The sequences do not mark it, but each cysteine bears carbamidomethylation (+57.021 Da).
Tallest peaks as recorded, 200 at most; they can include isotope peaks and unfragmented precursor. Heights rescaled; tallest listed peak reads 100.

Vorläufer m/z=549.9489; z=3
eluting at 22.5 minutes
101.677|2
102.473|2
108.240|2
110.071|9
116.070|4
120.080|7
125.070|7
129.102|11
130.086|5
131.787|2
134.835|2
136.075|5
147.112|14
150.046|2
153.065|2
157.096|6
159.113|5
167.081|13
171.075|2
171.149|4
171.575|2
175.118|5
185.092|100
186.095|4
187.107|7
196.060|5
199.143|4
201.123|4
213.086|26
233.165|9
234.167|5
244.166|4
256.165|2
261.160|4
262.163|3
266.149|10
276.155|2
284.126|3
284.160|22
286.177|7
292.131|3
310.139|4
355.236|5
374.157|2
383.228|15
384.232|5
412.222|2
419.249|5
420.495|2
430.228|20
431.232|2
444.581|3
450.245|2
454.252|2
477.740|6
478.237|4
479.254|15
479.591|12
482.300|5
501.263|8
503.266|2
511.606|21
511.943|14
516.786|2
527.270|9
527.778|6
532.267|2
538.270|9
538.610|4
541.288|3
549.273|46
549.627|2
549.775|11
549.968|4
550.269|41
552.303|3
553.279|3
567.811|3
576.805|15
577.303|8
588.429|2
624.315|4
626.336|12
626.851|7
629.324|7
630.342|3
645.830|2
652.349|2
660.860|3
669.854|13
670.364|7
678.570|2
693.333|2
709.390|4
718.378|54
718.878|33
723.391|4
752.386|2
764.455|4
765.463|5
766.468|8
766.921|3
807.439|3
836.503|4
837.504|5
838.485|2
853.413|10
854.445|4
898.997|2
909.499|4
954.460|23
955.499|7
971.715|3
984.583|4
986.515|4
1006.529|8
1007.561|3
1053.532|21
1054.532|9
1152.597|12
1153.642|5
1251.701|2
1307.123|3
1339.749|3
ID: DPPSVVVTSHQAPGEK
How sure: 0.99
Next best: none found
Modified residues: none
Theoretical neutral mass: 1646.8264 Da
Matched intensity: 59%
Protein match: Zinc-alpha-2-glycoprotein (AZGP1, P25311)
Location: 205-220
Precursor neutral mass: 1646.825 Da
Residues the ladder does not order: S9-H10, P13-G14
Fragment assignments: 110.071 [imm. H], 129.102 [y1-H2O+], 130.086 [y1-NH3+], 147.112 [y1+], 159.113 [internal-SV-CO], 171.149 [internal-VV-CO], 185.092 [a2+], 186.095 [a2+ iso1], 187.107 [internal-SV], 199.143 [internal-VV], 201.123 [internal-VT], 213.086 [b2+], 266.149 [internal-PSV-H2O], 276.155 [y2+], 284.126 [internal-PGE], 284.160 [internal-PSV], 286.177 [internal-SVV], 292.131 [b3-H2O+], 310.139 [b3+], 383.228 [internal-PSVV], 384.232 [internal-PSVV iso1], 412.222 [y4-H2O+], 430.228 [y4+], 431.232 [y4+ iso1], 479.254 [y14+++], 479.591 [y14+++ iso1], 501.263 [y5+], 511.606 [y15+++], 511.943 [y15+++ iso1], 527.270 [y10++], 576.805 [y11++], 577.303 [y11++ iso1], 626.336 [y12++], 629.324 [y6+], 669.854 [y13++], 718.378 [y14++], 718.878 [y14++ iso1], 853.413 [y8+], 954.460 [y9+], 1053.532 [y10+], 1054.532 [y10+ iso1], 1152.597 [y11+]

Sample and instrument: Sample organism: Homo sapiens. For these spectra the fragmentation method was HCD.